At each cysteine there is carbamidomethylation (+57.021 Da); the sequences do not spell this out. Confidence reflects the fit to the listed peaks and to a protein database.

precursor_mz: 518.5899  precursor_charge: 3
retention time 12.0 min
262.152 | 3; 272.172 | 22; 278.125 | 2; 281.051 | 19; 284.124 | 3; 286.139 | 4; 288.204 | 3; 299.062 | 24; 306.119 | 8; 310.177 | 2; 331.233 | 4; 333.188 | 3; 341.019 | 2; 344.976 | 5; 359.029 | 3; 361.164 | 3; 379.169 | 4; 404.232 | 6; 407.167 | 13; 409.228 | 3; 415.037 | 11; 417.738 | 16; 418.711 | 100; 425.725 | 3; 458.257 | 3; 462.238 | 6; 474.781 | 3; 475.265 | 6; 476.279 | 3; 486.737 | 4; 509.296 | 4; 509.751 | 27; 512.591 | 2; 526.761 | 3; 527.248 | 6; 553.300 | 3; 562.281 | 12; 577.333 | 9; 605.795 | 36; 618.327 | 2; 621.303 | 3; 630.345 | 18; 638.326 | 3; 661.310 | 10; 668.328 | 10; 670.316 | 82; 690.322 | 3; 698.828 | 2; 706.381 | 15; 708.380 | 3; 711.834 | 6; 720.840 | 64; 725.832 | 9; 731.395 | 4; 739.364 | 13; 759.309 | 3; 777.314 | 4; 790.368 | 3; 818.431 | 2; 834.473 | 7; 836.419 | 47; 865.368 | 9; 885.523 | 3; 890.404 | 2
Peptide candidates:
#1 LTESAEREYAAASR [0.99]
Chemical formula: C64H104N20O25
Precursor mass error: -0.2 ppm
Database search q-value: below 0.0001
Order not fixed by the main ion series: R7-E8
Ion assignments:
mz,ion
262.152,y2
333.188,y3
462.238,y8++
475.265,y5
512.591,precursor-H2O+++
526.761,y9++
562.281,y10++
605.795,y11++
621.303,y6-NH3
638.326,y6
661.310,y12-H2O++
670.316,y12++
690.322,b13++
711.834,y13-H2O++
720.840,y13++

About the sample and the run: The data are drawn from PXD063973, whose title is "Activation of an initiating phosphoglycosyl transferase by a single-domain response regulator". Sample: Myxococcus xanthus DK 1622. Sample conditions: strain: DK1622 background; material: cells. Enzyme: trypsin. Which instrument and fragmentation? Orbitrap Exploris 480 and HCD.